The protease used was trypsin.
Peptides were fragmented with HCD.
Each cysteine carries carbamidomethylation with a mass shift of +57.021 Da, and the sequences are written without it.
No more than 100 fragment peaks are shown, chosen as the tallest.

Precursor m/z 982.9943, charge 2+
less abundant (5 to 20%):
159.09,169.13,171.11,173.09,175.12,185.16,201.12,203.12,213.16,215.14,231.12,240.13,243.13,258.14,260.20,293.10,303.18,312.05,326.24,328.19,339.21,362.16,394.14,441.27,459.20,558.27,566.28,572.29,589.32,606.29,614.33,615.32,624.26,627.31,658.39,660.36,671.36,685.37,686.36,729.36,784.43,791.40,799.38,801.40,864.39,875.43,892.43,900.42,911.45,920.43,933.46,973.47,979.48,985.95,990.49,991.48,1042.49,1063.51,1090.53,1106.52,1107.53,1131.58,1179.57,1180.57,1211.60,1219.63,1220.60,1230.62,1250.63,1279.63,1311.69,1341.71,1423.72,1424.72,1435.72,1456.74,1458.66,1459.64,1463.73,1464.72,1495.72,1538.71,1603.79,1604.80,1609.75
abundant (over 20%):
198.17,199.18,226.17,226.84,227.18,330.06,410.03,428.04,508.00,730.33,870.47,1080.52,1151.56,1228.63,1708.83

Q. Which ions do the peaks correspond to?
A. 175.12 = y1 +R, 303.18 = y2 +Q, 658.39 = y5 +LLE, 870.47 = y7 +PD, 1131.58 = y9 +FN, 1228.63 = y10 +P, 1341.71 = y11 +L, 671.36 = y11++, 1456.74 = y12 +D, 1603.79 = y13 +F, 231.12 = b2 +MV, 362.16 = b3 +M, 624.26 = b5 +FD, 1211.60 = y10-NH3, 203.12 = a2, 1604.80 = y13 13C

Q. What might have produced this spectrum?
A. MVMFDLPFNPDLLEQR, highly likely

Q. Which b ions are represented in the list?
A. b2, b3 and b5.

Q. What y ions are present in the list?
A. y1, y2, y5, y7, y9, y10, y11, y12 and y13.